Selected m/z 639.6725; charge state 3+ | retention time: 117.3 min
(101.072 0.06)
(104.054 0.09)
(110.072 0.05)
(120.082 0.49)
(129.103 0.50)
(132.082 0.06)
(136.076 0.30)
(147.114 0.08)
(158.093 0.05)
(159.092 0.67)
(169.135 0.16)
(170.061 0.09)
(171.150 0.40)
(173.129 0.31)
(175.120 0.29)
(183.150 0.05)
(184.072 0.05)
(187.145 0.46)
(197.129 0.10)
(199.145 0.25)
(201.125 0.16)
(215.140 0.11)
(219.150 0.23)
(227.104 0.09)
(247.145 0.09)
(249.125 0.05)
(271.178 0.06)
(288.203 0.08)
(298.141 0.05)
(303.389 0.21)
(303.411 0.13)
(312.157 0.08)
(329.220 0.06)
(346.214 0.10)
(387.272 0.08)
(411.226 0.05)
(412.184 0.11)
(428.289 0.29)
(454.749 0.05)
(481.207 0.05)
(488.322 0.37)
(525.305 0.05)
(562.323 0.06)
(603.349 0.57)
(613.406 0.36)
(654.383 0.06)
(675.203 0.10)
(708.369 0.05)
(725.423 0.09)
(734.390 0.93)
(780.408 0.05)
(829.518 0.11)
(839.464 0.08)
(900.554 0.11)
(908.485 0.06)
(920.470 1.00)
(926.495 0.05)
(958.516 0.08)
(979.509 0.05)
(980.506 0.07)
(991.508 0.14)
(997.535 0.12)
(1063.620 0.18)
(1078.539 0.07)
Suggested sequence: SLKVPEANSAWMDTVIR (secure, 99%)
Theoretical neutral mass: 1915.9826 Da | Precursor error: +6.8 ppm | Bonds covered: 14 of 16 | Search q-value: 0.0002 | Observed mass: 1915.996 Da | Specificity: one end was not made by the enzyme
Ions assigned:
y7: 920.470
y6: 734.390
imm W: 159.092
y5: 603.349
y4: 488.322
a2: 173.129
b4: 428.289
y1: 175.120
b2: 201.125
int. VP-CO: 169.135
y8: 991.508
b10: 997.535
int. PEAN: 412.184
int. VP: 197.129
int. PE: 227.104
b7: 725.423
imm M: 104.054
y2: 288.203
y3: 387.272
b8: 839.464
b10-NH3: 980.506
y9: 1078.539
b9-H2O: 908.485
y2-NH3: 271.178
b3: 329.220
b6: 654.383
b9-H2O^2+: 454.749
int. PEA: 298.141
b9: 926.495
y1-NH3: 158.093

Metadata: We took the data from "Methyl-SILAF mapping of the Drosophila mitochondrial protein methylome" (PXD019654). Origin (species): Drosophila melanogaster. The proteins underwent trypsin digestion. Note that fragmentation was by HCD.